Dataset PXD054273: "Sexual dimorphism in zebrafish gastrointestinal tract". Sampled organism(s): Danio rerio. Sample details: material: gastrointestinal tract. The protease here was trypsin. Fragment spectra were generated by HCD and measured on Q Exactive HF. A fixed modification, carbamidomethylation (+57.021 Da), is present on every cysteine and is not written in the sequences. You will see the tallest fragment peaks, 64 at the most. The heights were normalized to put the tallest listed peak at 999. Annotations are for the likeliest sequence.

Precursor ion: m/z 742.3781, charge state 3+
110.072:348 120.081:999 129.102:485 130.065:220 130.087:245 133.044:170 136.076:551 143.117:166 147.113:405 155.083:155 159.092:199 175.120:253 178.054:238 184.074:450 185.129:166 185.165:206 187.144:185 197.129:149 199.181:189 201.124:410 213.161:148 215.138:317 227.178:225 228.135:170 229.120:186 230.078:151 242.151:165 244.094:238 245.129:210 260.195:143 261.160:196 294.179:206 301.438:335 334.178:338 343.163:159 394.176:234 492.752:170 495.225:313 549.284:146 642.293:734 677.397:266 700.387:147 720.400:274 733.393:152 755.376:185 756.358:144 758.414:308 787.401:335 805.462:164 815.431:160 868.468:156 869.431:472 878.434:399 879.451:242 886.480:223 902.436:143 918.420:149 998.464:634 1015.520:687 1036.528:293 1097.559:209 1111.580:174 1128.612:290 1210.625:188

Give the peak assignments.
120.081  imm(F)
129.102  y1-H2O
130.087  y1-NH3
133.044  imm(C(cam))
147.113  y1
185.129  b2
343.163  LND internal
394.176  y3
495.225  y4
642.293  y5
755.376  y6
787.401  b7
868.468  b8-H2O
869.431  y7
886.480  b8
998.464  y8
1015.520  b9
1111.580  b10-NH3
1128.612  b10
1210.625  y10

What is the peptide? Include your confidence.
* LALM(+15.99)LNDVELVENIFTSCK (99%)

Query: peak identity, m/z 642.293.
At m/z 642.293: y5, corresponding to the last 5 residues (FTSCK), charge 1+.

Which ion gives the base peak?
m/z: 120.081 | Ion: imm(F) | Description: the immonium ion of phenylalanine

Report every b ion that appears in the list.
b2, b7, b8, b9 and b10.

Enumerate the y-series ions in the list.
y1, y3, y4, y5, y6, y7, y8 and y10.